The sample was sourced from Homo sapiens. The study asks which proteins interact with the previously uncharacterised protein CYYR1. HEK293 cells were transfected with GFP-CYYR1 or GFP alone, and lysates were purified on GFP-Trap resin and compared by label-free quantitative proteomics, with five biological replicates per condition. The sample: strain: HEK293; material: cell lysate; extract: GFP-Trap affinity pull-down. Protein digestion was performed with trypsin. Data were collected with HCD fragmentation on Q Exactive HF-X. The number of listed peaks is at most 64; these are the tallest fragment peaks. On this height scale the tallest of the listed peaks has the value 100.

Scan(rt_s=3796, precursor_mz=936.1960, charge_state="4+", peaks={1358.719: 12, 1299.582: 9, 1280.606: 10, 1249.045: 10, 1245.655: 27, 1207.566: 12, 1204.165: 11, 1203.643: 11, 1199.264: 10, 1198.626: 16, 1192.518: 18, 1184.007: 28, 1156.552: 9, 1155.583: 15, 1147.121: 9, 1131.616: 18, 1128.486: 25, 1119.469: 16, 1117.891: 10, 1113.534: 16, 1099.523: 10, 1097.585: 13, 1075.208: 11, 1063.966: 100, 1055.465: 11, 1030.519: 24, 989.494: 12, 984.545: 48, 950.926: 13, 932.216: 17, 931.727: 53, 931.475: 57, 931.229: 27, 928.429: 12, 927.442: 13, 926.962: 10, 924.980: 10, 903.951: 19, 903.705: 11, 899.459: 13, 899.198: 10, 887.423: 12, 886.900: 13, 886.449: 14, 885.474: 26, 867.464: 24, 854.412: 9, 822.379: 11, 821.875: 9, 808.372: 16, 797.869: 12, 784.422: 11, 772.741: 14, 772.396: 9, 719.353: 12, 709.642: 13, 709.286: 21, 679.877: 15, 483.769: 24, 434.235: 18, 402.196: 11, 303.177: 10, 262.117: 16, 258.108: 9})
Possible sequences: {"RLLGADSATVFNIQEPEEETANQEYKVSSCEQR": "90%"}
Mods: none; Calculated mass: 3740.7588 Da; Precursor error: -1.0 ppm; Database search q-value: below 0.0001; Source protein: Palladin (PALLD, Q8WX93); Location: 935-967; Protein's organism: Homo sapiens; Precursor neutral mass: 3740.755 Da
Ion assignments:
- 258.11: internal QE
- 262.12: internal FN
- 303.18: y2+
- 434.24: b9-H2O++
- 483.77: b10-H2O++
- 679.88: b13++
- 709.29: y6+
- 709.64: y18+++
- 784.42: b8+
- 808.37: y7+
- 821.88: y14++
- 822.38: y14++ 13C
- 867.46: b9-H2O+
- 885.47: b9+
- 950.93: y16++
- 984.55: b10+
- 1055.47: y18-NH3++
- 1063.97: y18++
- 1099.52: y9+
- 1119.47: y19-H2O++
- 1128.49: y19++
- 1131.62: b11+
- 1184.01: y20-NH3++
- 1192.52: y20++
- 1245.66: b12+
- 1249.05: y21++
- 1358.72: b13+